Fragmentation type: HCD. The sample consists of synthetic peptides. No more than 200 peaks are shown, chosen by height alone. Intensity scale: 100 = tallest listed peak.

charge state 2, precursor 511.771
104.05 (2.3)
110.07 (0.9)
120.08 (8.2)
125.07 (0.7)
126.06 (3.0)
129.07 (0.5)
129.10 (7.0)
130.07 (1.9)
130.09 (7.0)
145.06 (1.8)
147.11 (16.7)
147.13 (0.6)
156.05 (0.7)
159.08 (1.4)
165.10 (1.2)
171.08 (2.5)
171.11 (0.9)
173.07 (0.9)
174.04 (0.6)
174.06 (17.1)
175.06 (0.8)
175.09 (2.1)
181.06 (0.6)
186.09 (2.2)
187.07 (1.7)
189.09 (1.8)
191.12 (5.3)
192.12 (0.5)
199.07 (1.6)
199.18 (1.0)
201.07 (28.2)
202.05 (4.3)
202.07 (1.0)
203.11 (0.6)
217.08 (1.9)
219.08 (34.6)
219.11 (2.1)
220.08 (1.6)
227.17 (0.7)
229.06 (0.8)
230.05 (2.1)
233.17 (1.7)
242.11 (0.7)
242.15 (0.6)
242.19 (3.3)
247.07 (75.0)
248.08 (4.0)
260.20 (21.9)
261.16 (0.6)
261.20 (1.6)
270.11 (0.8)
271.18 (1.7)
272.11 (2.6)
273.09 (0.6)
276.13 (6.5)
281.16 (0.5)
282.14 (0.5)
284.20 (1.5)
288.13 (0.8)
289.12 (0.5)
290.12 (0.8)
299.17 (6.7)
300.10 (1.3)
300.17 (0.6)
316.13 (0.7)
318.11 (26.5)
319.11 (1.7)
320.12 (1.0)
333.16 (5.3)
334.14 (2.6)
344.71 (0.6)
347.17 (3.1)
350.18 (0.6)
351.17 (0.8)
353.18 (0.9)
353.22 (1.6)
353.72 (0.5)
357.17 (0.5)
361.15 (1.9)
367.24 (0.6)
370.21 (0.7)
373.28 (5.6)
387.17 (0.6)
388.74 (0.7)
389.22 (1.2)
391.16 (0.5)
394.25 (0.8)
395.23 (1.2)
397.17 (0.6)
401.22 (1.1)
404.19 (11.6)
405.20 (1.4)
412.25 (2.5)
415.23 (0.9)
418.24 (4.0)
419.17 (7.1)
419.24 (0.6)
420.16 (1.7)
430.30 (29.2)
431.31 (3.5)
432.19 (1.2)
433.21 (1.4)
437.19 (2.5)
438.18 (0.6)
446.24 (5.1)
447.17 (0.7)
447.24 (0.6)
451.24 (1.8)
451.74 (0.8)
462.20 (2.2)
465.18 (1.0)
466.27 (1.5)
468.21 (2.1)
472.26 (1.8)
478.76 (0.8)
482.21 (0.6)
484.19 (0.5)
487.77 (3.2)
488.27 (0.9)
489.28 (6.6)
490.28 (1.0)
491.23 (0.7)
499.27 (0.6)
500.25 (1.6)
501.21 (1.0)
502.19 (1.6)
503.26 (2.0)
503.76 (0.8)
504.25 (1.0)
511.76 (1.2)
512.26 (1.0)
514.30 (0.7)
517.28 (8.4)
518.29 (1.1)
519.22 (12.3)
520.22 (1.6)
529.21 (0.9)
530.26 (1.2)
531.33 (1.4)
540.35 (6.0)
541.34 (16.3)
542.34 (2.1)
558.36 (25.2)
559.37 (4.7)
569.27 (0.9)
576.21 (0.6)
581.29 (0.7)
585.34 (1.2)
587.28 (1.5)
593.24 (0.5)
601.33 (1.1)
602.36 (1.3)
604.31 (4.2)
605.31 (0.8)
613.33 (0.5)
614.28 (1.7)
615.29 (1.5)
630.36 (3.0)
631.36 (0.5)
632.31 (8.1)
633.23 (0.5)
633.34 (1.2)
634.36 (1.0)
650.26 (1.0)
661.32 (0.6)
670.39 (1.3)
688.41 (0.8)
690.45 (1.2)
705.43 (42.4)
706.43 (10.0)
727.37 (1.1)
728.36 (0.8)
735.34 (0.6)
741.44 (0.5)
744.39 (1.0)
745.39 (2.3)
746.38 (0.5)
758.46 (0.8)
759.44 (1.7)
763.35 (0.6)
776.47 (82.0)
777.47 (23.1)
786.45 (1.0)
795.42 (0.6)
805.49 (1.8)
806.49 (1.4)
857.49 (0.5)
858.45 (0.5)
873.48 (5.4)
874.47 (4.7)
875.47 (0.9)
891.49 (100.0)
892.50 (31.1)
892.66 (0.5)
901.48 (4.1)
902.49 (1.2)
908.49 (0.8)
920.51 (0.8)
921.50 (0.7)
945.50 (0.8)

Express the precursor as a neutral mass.
Using (m/z − 1.00728) × 2, the mass is 1021.527 Da.

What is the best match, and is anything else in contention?
MDAFQGILK
Match probability: 99%

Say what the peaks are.
104.05: M immonium
120.08: F immonium
129.10: y1-H2O
130.09: y1-NH3
147.11: y1
159.08: internal DA-CO
171.11: internal GI
186.09: internal QG
187.07: internal DA
191.12: internal AF-CO
192.12: internal AF-CO M+1
199.18: internal IL-CO
219.08: a2
219.11: internal AF
220.08: a2 M+1
227.17: internal IL
229.06: b2-H2O
242.19: y2-H2O
247.07: b2
248.08: b2 M+1
260.20: y2
261.20: y2 M+1
276.13: internal FQ
284.20: internal GIL
290.12: a3
299.17: internal QGI
300.10: b3-H2O
300.17: internal QGI M+1
318.11: b3
319.11: b3 M+1
333.16: internal FQG
334.14: internal DAF
344.71: y6-NH3++
347.17: internal AFQ
373.28: y3
388.74: y7++
404.19: internal AFQG
405.20: internal AFQG M+1
412.25: internal QGIL
430.30: y4
431.31: y4 M+1
437.19: a4
446.24: internal FQGI
447.17: b4-H2O
447.24: internal FQGI M+1
462.20: internal DAFQ
465.18: b4
503.26: precursor-NH3++
503.76: precursor-NH3++ M+1
541.34: y5-NH3
542.34: y5-NH3 M+1
558.36: y5
559.37: y5 M+1
576.21: b5-NH3
593.24: b5
650.26: b6
705.43: y6
706.43: y6 M+1
735.34: a7
759.44: y7-NH3
763.35: b7
776.47: y7
777.47: y7 M+1
873.48: y8-H2O
874.47: y8-NH3
875.47: y8-NH3 M+1
891.49: y8
892.50: y8 M+1

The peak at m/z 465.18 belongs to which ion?
The signal at m/z 465.18 corresponds to b4, namely the first 4 residues (MDAF), charge 1+.

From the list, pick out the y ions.
y1, y2, y3, y4, y5, y6, y7 and y8.

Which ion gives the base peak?
The signal at m/z 891.49 is annotated y8: the last 8 residues (DAFQGILK), charge 1+.

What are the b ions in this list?
b2, b3, b4, b5, b6 and b7.